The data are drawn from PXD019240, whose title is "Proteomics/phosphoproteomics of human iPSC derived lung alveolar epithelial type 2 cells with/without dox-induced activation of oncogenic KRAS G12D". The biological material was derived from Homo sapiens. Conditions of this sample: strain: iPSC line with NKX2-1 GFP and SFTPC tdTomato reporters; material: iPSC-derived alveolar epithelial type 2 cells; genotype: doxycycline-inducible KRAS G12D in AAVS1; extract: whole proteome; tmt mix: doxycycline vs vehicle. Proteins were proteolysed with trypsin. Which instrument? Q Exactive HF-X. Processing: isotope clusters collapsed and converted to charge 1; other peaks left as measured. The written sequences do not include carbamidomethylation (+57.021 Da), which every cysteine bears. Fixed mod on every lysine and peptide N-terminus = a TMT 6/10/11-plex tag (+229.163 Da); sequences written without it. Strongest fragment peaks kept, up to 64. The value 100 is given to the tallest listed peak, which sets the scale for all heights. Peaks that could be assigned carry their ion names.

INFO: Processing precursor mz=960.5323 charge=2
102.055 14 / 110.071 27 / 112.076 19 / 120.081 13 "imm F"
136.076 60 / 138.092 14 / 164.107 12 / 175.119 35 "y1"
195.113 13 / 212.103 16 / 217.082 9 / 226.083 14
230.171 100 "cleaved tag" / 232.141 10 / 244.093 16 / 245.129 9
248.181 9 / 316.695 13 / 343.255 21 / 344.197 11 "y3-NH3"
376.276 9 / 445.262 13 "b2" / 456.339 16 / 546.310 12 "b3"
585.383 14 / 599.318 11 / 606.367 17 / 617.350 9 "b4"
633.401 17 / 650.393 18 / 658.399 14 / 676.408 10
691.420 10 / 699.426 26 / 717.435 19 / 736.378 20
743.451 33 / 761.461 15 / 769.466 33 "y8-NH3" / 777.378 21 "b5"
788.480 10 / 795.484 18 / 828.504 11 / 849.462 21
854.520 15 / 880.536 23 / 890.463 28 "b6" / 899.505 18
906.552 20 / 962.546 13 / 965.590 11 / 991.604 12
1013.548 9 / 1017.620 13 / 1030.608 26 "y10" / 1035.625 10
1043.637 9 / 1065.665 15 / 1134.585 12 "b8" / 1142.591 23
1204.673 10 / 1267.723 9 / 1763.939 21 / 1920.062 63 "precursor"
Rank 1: SQTACLPFVLAAAVSR
Certainty: 90%
PTMs: only the fixed ones
Formula: C82[13C]4H143N22[15N]O24S
Calculated monoisotopic mass: 1919.0502 Da
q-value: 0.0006
Protein: Histone-lysine N-methyltransferase EHMT1 (EHMT1, Q9H9B1)
Protein positions: 272-287
Neutral mass: 1919.050 Da
Stretches of unproven order: S1-Q2, P7-F8, V9-S15